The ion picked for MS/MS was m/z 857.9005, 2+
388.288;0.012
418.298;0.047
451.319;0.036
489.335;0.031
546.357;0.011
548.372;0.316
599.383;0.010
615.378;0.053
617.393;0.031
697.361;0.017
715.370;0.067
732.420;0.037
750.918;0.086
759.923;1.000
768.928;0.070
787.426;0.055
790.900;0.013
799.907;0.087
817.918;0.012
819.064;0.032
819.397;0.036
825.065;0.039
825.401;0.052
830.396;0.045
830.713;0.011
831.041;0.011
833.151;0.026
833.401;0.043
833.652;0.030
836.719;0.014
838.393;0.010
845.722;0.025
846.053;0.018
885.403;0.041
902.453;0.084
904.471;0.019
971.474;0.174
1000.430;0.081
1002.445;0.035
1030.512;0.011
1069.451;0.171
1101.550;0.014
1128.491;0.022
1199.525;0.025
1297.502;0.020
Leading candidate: (tmtpro)-LAGS(ph)GDDS(ph)PK(tmtpro)
How sure: 99%
Also possible: none found
Modified residues: a TMTpro tag on the N-terminus, phosphorylation on S4, phosphorylation on S8 and a TMTpro tag on K10 | Molecular formula: C54[13C]14H115N13[15N]4O29P2 | Monoisotopic mass: 1713.7873 Da | Matched intensity: 40% | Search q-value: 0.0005 | Order not fixed by the main ion series: G5-D6
Matched peaks: y2 548.37, b8-H3PO4 1069.45, b7-H3PO4 902.45, b7 1000.43, y3 715.37, b6-H3PO4 787.43, b4-H3PO4 615.38, b1 418.30, y4 830.40, b6 885.40, y4-H3PO4 732.42, y1 451.32, y6 1002.45, b2 489.34, y3-H3PO4 617.39, y9-H3PO4 1199.53, y8-H3PO4 1128.49, y9 1297.50, y6-H3PO4 904.47, y3-H2O 697.36, b3 546.36

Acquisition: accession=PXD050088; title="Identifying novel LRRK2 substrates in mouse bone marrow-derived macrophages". The sample material stems from Mus musculus. Conditions of this sample: material: bone marrow-derived macrophages. Enzyme used for proteolysis: trypsin. Tandem mass spectra were obtained on Orbitrap Eclipse by means of CID fragmentation.